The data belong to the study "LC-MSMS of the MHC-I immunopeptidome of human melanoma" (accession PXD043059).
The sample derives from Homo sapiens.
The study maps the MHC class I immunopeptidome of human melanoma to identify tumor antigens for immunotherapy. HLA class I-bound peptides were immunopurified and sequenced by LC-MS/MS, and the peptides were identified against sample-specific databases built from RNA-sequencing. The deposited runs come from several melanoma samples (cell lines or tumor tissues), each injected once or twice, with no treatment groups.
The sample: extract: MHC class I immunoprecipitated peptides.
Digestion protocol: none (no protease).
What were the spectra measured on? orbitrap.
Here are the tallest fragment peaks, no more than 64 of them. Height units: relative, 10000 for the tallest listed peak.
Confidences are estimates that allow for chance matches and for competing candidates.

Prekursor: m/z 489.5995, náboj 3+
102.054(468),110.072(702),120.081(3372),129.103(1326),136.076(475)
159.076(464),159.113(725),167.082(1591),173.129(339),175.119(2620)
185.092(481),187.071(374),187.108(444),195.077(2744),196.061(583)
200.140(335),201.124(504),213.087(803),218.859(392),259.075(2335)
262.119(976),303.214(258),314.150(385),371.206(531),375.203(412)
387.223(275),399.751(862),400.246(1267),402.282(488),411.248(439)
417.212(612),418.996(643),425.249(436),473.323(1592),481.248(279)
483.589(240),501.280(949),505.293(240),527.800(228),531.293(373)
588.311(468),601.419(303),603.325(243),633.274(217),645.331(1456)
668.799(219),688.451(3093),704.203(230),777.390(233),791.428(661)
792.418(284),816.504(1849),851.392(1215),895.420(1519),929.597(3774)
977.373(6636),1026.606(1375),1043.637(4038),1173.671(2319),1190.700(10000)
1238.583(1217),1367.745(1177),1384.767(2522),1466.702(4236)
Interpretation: EM(ox)FNLQSKAVKR (prob. 99%)
Elemental formula: C63H107N19O19S | Monoisotopic mass: 1465.7711 Da | Share of listed intensity explained: 53% | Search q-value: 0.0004 | Protein match: DNA mismatch repair protein Mlh3 (MLH3, Q9UHC1)
Peak identities:
m/z 102.054: a1
m/z 120.081: imm F
m/z 175.119: y1
m/z 200.140: KA internal
m/z 213.087: b2-CH4SO
m/z 259.075: b2-H2O
m/z 262.119: FN internal
m/z 303.214: y2
m/z 375.203: FNL internal
m/z 399.751: y7-H2O 2+
m/z 400.246: y7-NH3 2+
m/z 402.282: y3
m/z 473.323: y4
m/z 483.589: parent-H2O 3+
m/z 601.419: y5
m/z 633.274: b5-H2O
m/z 688.451: y6
m/z 816.504: y7
m/z 929.597: y8
m/z 1026.606: y9-NH3
m/z 1043.637: y9
m/z 1173.671: y10-NH3
m/z 1190.700: y10